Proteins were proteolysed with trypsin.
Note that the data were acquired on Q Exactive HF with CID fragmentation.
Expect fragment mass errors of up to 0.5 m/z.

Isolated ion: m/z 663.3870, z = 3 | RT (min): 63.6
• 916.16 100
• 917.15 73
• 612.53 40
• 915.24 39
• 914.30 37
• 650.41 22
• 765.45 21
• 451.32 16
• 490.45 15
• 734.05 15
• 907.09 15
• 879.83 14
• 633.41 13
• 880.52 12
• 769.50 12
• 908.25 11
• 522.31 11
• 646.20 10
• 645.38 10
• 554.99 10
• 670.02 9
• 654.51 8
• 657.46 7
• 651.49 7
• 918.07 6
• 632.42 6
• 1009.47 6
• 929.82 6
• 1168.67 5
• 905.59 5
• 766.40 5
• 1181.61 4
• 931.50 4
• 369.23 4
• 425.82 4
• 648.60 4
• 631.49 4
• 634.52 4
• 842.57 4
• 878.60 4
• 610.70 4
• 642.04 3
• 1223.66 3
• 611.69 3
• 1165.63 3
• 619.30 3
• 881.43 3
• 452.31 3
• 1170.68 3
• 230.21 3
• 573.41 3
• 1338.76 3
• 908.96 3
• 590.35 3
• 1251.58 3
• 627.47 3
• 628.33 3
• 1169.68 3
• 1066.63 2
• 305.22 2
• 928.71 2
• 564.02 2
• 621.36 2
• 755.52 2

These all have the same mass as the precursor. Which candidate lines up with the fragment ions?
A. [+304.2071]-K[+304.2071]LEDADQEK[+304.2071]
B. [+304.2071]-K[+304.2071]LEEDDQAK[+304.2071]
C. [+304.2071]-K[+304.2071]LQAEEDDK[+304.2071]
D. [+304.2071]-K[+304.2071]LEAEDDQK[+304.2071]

B, that is, [+304.2071]-K[+304.2071]LEEDDQAK[+304.2071].

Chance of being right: 99%
Peak assignments: {"612.53": "b5 2+", "650.41": "y3", "765.45": "y4", "451.32": "y1", "490.45": "b3 2+", "734.05": "b7 2+", "633.41": "y3-NH3", "880.52": "y5", "769.50": "b8 2+", "522.31": "y2", "554.99": "b4 2+", "670.02": "b6 2+", "651.49": "y3 13C", "632.42": "y3-H2O", "1009.47": "y6", "766.40": "y4 13C", "369.23": "b1 2+", "425.82": "b2 2+", "634.52": "y3-NH3 13C", "1223.66": "b5", "881.43": "y5 13C", "452.31": "y1 13C", "1338.76": "b6", "1251.58": "y8"}